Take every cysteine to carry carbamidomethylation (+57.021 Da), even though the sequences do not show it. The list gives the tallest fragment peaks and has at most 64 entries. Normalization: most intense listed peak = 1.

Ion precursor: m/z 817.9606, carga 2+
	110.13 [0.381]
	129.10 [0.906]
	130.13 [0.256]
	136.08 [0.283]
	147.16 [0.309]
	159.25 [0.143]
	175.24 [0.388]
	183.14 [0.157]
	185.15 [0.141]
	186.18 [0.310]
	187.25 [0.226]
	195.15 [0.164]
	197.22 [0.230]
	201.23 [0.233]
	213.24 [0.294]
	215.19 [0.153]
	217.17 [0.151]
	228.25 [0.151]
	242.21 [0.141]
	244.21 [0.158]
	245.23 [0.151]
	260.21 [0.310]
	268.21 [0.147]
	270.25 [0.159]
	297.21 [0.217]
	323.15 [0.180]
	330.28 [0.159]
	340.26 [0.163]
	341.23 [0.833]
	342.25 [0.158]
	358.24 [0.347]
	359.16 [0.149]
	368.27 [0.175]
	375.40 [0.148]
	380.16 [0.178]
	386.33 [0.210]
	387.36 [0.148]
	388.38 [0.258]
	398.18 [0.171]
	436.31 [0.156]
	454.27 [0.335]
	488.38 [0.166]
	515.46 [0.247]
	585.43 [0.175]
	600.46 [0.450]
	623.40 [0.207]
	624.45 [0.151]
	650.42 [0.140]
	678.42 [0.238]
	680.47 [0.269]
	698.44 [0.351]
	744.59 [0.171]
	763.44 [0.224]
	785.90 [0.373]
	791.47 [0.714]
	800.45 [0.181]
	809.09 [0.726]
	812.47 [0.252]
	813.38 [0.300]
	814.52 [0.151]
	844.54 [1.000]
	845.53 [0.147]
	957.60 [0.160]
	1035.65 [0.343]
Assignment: KGSIEYIPFPDKLK (0.99)
Modifications: none; Chemical formula: C78H123N17O21; Theoretical neutral mass: 1633.9079 Da; Mass error: -0.8 ppm; Neutral mass: 1633.907 Da
Assigned peaks:
m/z 129.10: y_1-H2O
m/z 136.08: imm Y
m/z 147.16: y_1
m/z 186.18: b_2
m/z 242.21: y_2-H2O
m/z 260.21: y_2
m/z 368.27: b_4-H2O
m/z 386.33: b_4
m/z 388.38: y_3
m/z 515.46: b_5
m/z 600.46: y_5
m/z 650.42: a_6
m/z 678.42: b_6
m/z 791.47: b_7
m/z 809.09: precursor-H2O++
m/z 844.54: y_7
m/z 845.53: y_7 13C
m/z 957.60: y_8
m/z 1035.65: b_9

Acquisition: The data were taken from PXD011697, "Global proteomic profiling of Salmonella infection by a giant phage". Recorded for this sample: organism: Salmonella enterica serovar Typhimurium; material: cells; medium: M9CA medium with glucose. Proteolytic enzyme: trypsin. The measurements were made on Orbitrap Fusion Lumos. Fragments were measured at unit resolution, so match them within 0.5 m/z.